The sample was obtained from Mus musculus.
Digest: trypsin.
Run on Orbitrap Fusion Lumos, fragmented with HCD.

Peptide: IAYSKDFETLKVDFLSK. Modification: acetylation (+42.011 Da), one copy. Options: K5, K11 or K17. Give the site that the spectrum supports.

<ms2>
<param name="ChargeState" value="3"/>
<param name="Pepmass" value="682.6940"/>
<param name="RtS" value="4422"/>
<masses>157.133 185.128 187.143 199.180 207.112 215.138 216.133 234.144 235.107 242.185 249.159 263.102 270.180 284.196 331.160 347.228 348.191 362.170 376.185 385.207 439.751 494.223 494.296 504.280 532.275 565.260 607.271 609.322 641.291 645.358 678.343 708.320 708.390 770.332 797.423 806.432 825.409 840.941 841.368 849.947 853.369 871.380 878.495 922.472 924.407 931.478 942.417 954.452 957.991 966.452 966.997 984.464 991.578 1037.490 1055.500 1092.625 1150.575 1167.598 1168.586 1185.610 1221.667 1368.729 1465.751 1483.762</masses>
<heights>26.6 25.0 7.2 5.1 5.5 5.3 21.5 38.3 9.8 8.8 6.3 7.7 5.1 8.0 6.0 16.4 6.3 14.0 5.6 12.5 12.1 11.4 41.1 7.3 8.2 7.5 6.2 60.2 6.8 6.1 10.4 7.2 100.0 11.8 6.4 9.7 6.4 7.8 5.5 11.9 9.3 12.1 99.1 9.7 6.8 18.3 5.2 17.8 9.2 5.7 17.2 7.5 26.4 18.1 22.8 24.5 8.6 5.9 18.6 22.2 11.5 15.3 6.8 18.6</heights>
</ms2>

For y7 at 878.495, y8 at 991.578 and y9 at 1092.625, K11 gives a match and placement on K5 gives none. Ion evidence (y4 at 494.296, y5 at 609.322 and y6 at 708.390) fits K11, not K17. So it is K11: IAYSKDFETLK(ac)VDFLSK.

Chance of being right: 90%
Matched peaks:
157.133  a2
185.128  b2
187.143  int TL-CO
207.112  int AY-CO
215.138  int TL
216.133  y2-H2O
234.144  y2
235.107  int AY
242.185  int K(ac)V-CO
263.102  int DF
270.180  int K(ac)V
284.196  int LK(ac)
331.160  b6-NH3 2+
347.228  y3
348.191  b3
362.170  int VDF
376.185  int DFL
385.207  int K(ac)VD
439.751  y7 2+
494.223  int YSKD
494.296  y4
532.275  int K(ac)VDF
609.322  y5
678.343  b6
708.390  y6
797.423  y13-H2O 2+
806.432  y13 2+
825.409  b7
840.941  y14-H2O 2+
849.947  y14 2+
878.495  y7
922.472  y15-H2O 2+
931.478  y15 2+
954.452  b8
957.991  y16-H2O 2+
966.997  y16 2+
991.578  y8
1037.490  b9-H2O
1055.500  b9
1092.625  y9
1150.575  b10-H2O
1168.586  b10
1221.667  y10
1368.729  y11
1465.751  y12-H2O
1483.762  y12